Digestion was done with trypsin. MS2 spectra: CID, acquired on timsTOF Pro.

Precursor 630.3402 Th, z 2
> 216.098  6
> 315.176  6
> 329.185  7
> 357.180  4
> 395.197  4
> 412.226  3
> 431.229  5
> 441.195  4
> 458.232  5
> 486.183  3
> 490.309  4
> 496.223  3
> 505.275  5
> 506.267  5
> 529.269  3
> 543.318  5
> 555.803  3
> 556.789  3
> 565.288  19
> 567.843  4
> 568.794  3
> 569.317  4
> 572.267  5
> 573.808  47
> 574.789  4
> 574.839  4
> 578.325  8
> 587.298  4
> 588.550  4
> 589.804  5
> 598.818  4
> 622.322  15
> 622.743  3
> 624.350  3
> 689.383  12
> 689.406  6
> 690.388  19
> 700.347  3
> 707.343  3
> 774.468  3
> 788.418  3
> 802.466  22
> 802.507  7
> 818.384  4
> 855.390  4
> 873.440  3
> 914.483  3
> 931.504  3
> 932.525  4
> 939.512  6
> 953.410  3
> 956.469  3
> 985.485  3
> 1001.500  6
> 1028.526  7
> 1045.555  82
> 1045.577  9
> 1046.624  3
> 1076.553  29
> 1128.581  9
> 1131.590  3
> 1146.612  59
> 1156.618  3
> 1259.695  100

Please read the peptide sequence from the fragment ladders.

Precursor (2+) at m/z 630.3402: neutral mass 1258.666 Da.

The y ladder begins at 19.018 (water plus a proton) and is read from the C-terminus:
y ion 689.383: +670.365 = a gap, not read here
y ion 802.466: +113.083 = L/I
y ion 931.504: +129.038 = E
y ion 1045.555: +114.051 = N
y ion 1146.612: +101.057 = T
Remaining mass between the last y ion and MH+: 113.06 = L/I

b ions: N-terminus first, starting mass one proton (1.007):
b ion 329.185: +328.178 = a gap, not read here
b ion 458.232: +129.047 = E
b ion 985.485: +527.253 = a gap, not read here
What is left from the last b ion to MH+ less water: 256.18 = perhaps K + K

From b 985.485, y 689.383 and the neutral mass: 414.19 = a gap, not read here

The steps fix LTNEL[gap 414.19][gap 256.18], where a mass stands for residues that they leave open. L is written for L/I.

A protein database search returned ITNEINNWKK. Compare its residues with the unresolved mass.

414.19 Da is NNW, whose residues add up to 414.165.
256.18 Da is KK, whose residues add up to 256.190.
Total: 1258.667 Da calculated, 1258.666 Da from the precursor.

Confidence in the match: 99%
Explained peaks: {"internal-TN": 216.098, "b3": 329.185, "internal-NEI": 357.180, "b4-NH3": 441.195, "b4": 458.232, "y9-NH3^2": 565.288, "y9^2": 573.808, "y5": 689.383, "y6": 802.466, "y7-NH3": 914.483, "y7": 931.504, "b8": 985.485, "y8-NH3": 1028.526, "y8": 1045.555, "y9-H2O": 1128.581, "y9": 1146.612, "parent": 1259.695}